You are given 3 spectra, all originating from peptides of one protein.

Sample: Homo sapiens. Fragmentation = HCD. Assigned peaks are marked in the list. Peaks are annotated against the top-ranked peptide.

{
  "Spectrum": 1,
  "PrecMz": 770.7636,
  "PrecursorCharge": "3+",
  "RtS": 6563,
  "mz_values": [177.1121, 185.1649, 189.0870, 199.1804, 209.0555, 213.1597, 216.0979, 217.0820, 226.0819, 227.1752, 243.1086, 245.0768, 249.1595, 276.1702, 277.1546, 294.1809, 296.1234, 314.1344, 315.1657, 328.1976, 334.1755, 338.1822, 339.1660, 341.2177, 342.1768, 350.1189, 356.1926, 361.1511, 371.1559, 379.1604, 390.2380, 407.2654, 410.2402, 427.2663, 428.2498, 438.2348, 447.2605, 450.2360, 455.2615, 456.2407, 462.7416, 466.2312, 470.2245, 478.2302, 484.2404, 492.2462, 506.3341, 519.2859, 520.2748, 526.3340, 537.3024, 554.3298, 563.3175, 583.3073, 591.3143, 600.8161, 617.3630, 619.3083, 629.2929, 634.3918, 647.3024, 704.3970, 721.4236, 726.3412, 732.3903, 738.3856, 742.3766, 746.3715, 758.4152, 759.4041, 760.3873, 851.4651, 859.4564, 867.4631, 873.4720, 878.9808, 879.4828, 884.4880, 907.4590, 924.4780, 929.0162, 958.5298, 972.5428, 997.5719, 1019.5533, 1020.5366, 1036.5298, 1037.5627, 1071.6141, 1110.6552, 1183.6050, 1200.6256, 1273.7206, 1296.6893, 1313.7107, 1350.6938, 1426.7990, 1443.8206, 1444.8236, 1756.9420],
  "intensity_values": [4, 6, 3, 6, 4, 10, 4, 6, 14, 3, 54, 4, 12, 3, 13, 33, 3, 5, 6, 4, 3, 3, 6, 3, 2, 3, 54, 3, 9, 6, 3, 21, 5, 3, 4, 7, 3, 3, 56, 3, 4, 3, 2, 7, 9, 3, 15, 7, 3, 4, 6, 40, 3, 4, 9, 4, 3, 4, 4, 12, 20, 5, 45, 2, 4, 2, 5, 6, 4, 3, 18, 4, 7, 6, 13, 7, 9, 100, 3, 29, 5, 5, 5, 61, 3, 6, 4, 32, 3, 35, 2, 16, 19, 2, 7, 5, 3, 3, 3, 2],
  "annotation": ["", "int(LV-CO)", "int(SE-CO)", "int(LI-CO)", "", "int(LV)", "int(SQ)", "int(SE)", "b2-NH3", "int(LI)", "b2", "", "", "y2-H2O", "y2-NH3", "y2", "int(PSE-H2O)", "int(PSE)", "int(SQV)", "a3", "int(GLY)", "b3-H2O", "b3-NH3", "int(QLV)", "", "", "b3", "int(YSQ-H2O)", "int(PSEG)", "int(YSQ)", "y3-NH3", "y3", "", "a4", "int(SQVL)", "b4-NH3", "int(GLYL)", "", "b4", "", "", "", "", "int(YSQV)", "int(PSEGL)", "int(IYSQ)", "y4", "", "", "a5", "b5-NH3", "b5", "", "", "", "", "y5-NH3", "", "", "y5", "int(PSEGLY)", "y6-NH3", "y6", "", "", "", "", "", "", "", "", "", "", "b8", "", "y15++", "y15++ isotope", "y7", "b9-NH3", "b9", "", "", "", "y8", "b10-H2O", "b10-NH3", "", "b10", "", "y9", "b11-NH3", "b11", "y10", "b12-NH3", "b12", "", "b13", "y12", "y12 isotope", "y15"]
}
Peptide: NQLVVPSEGLYLIYSQVLFK, probability 99%

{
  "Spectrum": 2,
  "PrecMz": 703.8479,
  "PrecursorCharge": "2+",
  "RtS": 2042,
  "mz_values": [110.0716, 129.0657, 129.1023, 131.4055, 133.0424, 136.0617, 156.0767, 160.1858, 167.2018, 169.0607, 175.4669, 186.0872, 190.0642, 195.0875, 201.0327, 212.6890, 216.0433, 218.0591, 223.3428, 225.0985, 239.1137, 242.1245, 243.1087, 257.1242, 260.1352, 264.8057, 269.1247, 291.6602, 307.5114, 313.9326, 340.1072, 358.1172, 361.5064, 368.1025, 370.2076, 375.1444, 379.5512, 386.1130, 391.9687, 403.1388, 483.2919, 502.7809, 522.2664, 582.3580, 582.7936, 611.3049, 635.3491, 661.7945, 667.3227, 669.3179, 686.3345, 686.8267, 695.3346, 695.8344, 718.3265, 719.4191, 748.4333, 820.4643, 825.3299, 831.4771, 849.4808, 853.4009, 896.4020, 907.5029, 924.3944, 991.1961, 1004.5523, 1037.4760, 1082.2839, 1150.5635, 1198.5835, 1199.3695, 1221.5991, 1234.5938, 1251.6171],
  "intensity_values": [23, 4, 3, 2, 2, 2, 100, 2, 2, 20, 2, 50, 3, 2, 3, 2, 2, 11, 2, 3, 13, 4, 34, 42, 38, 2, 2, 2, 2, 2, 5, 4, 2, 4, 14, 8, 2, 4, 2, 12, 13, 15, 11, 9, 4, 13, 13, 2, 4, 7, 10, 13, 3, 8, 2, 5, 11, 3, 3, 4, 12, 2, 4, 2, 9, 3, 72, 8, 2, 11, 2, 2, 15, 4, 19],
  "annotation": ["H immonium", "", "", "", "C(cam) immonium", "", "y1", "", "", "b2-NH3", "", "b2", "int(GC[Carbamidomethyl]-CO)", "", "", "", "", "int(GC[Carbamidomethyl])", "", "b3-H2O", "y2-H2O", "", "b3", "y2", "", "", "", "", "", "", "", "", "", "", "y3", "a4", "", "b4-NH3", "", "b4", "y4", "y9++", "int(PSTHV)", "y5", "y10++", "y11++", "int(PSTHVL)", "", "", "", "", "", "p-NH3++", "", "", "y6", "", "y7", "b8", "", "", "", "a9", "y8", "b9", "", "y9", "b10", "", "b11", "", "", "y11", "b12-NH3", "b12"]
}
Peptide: GQGC[Carbamidomethyl]PSTHVLLTH, probability 99%

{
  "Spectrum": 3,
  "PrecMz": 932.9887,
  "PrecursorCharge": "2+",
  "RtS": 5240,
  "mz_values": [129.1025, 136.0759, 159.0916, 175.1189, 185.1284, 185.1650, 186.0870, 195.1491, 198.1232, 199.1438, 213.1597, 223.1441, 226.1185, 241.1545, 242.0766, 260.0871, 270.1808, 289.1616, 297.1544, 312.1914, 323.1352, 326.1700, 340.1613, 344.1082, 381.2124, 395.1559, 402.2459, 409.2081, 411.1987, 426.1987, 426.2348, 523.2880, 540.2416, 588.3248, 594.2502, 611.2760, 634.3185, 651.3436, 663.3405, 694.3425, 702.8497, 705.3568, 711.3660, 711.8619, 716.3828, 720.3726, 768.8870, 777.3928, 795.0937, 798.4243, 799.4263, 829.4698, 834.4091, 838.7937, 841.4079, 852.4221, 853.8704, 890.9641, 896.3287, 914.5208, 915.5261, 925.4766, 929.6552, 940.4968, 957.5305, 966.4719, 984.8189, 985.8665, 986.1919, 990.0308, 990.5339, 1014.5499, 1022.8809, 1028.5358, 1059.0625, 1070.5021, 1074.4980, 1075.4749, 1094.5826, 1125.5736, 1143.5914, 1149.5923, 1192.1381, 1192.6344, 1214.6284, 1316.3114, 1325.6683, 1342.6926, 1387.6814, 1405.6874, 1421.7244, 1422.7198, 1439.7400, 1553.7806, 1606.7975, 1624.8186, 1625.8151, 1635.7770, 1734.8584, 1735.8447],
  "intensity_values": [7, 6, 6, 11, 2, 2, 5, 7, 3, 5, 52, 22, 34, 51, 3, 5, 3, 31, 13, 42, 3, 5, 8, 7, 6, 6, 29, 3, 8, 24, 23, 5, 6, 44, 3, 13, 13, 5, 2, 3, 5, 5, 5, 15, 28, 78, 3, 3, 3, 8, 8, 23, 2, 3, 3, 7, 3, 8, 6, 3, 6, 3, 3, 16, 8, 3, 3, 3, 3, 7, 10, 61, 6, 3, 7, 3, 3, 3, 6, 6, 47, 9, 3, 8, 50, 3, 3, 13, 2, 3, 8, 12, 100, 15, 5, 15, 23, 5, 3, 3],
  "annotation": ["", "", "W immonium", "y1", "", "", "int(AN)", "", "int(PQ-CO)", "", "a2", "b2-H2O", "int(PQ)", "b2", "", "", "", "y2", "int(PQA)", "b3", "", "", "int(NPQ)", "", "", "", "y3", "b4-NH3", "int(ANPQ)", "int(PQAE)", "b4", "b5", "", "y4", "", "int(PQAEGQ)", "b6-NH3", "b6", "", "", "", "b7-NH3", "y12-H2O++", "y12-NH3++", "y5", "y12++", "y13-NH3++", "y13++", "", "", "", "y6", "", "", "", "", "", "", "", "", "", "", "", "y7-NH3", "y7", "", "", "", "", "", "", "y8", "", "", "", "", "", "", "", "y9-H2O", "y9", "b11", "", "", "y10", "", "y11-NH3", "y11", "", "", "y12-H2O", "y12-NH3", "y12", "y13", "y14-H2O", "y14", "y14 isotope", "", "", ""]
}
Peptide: [Acetyl]-VVANPQAEGQLQWLNR, probability 99%

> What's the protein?
Tumor necrosis factor (TNF, P01375).

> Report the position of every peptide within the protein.
VVANPQAEGQLQWLNR (92-107), NQLVVPSEGLYLIYSQVLFK (122-141), GQGCPSTHVLLTH (142-154).

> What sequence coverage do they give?
The protein has 233 residues and they cover 49 of them (21%).